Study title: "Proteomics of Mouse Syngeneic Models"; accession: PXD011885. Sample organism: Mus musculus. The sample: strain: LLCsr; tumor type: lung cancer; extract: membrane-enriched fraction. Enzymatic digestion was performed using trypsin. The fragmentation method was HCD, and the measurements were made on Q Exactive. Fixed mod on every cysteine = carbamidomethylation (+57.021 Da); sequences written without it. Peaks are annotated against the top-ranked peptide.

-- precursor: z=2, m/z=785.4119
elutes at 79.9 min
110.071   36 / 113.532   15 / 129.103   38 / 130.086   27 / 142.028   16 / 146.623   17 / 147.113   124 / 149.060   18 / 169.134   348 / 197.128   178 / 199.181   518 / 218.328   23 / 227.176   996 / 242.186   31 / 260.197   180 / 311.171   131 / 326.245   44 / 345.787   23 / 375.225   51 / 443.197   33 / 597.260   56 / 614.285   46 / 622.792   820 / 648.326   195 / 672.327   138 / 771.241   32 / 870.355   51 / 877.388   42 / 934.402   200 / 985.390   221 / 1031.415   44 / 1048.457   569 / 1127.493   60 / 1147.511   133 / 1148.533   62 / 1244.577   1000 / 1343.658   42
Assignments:
m/z 147.113: y1
m/z 260.197: y2
m/z 375.225: y3
m/z 648.326: y6
m/z 877.388: y8
m/z 1048.457: y10
m/z 1244.577: y12
m/z 622.792: y12^2
m/z 672.327: y13^2
m/z 227.176: b2
m/z 326.245: b3
m/z 129.103: y1-H2O
m/z 130.086: y1-NH3
m/z 242.186: y2-H2O
m/z 614.285: y12-NH3^2
m/z 199.181: a2
m/z 169.134: internal VP-CO
m/z 197.128: internal VP
m/z 311.171: internal PVN
m/z 597.260: internal PVNGND
Peptide: LLVPVNGNDSADDLK [99%]
PTMs: none
Monoisotopic mass: 1568.8046 Da
Precursor error: +3.0 ppm
Bond coverage: 8 of 14
Source protein: Tumor necrosis factor receptor superfamily member 10B (Tnfrsf10b, Q9QZM4)
Species: Mus musculus
Neutral mass: 1568.809 Da
Order not fixed by the main ion series: P4-V5, N6-G7, N8-D9, S10-D12